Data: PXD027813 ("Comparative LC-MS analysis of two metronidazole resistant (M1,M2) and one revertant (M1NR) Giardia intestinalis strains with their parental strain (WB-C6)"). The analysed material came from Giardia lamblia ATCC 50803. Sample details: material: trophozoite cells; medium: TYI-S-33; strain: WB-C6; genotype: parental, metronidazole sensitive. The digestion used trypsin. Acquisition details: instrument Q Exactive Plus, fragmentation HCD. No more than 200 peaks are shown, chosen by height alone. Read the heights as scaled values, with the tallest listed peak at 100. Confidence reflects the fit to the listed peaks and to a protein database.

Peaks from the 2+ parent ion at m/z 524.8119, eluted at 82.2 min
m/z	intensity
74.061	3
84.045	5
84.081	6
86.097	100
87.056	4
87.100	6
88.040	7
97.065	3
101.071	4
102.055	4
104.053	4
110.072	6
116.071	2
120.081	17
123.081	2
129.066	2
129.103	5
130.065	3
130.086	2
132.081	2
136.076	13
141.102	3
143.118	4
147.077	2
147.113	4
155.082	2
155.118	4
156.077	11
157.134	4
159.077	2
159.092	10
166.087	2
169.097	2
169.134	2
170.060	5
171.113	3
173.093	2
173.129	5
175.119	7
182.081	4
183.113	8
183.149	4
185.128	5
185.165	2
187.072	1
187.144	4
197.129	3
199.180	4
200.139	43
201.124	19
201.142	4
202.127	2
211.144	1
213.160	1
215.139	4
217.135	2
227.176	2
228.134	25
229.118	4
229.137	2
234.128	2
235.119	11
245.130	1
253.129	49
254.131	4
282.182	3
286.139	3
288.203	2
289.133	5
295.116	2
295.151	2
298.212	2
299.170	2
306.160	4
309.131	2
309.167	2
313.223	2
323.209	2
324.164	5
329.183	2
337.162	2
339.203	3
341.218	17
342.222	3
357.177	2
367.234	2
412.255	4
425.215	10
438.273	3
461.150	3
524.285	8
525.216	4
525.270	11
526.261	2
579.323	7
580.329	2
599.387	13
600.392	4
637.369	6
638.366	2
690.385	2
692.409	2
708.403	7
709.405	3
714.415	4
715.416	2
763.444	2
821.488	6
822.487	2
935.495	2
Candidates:
1. NLLALVTAPH (low)
2. NLIALVTAPH (low)
These differ only by I and L, which have the same mass.
Measured neutral mass: 1047.609 Da
Explained peaks (best match):
86.097  immonium L/I
253.129  y2
200.139  a2
228.134  b2
201.124  internal VT
341.218  b3
235.119  y2-H2O
156.077  y1
425.215  y4
183.113  internal VT-H2O
708.403  y7
637.369  y6
110.072  immonium H
87.100  immonium L/I M+1
821.488  y8
324.164  y3
185.128  internal LA
173.129  internal VT-CO
87.056  a1
254.131  y2 M+1
199.180  internal LL-CO
412.255  b4
157.134  internal LA-CO
201.142  a2 M+1
74.061  immonium T
141.102  internal AP-CO
342.222  b3 M+1
709.405  y7 M+1
169.097  internal AP
227.176  internal LL
822.487  y8 M+1
323.209  b3-H2O
229.137  b2 M+1
298.212  internal LLA
313.223  a3
202.127  internal VT M+1
185.165  internal LV-CO
173.093  internal TA
155.082  internal TA-H2O
213.160  internal LV